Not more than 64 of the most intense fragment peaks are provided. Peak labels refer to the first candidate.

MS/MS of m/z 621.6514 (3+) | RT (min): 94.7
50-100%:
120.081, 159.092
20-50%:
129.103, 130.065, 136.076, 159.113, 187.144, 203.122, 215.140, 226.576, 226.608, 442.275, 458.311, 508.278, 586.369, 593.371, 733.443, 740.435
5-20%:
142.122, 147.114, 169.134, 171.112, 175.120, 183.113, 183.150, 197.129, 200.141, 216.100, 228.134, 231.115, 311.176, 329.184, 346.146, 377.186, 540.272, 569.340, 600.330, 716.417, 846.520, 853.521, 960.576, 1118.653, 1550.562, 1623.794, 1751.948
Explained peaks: y1 = 175.120 | y4 = 458.311 | y5 = 586.369 | y6 = 733.443 | y7 = 846.520 | y8 = 960.576 | b2 = 231.115 | b3 = 346.146 | y5-NH3 = 569.340 | y6-NH3 = 716.417 | a2 = 203.122 | int GL = 171.112 | int NL-CO = 200.141 | int NL = 228.134 | imm F = 120.081 | imm W = 159.092
Ranking:
#1 MVDAWGGWNLFQGLLR, very strong
PTMs: none | Chemical formula: C87H127N23O21S | Error: +1.4 ppm | Intensity explained: 45% | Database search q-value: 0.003

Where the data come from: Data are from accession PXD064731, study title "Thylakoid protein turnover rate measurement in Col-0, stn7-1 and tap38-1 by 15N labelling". In terms of species, the sample is from Arabidopsis thaliana. The sample: strain: Col-0; genotype: wild type; treatment: 15N metabolic labelling. Proteins were cut into peptides with trypsin. The peptide ions were fragmented by HCD; the mass spectrometer was Orbitrap Exploris 240.